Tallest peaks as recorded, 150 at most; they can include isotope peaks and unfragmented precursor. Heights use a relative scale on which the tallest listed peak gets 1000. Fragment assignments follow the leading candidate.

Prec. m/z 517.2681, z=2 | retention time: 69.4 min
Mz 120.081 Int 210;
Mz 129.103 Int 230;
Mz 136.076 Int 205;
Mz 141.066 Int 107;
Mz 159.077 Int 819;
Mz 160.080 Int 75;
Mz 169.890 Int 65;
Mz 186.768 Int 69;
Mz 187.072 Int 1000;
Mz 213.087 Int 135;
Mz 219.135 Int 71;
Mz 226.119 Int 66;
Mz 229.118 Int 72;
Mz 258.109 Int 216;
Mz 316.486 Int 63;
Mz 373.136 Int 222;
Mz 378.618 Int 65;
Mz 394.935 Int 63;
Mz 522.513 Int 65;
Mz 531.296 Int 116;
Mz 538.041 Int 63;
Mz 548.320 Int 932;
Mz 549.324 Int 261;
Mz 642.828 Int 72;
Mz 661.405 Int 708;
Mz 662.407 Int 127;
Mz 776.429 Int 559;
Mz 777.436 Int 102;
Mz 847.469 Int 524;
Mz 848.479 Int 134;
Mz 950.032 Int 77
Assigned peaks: 187.072 b2, 548.320 y4, 159.077 a2, 661.405 y5, 776.429 y6, 847.469 y7, 549.324 y4 isotope, 373.136 b4, 258.109 b3, 136.076 Imm-Y, 848.479 y7 isotope, 662.407 y5 isotope, 531.296 y4-NH3, 777.436 y6 isotope, 160.080 a2 isotope, 229.118 int DL
Proposed peptide: DAADLPLRY (confident, 99%)
Mods: none | Monoisotopic mass: 1032.5240 Da | Precursor mass error: -2.3 ppm | Share of listed intensity explained: 81% | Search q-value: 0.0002 | From protein: Calsyntenin-1 (LOC113495942, A0A7E5VQW4) | Taxon: Trichoplusia ni | Measured neutral mass: 1032.522 Da | Stretches of unproven order: D1-A2, P6-Y9

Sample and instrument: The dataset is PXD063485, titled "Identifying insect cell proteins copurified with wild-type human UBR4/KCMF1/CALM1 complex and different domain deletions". Organism: Trichoplusia ni. Experimental condition: strain: High Five cells; material: purified recombinant human UBR4/KCMF1/CALM1 complex with copurified insect proteins; extract: HisTrap affinity and size-exclusion purification. The peptides come from proteins digested with Asp-N. Acquired on Orbitrap Exploris 480 with HCD.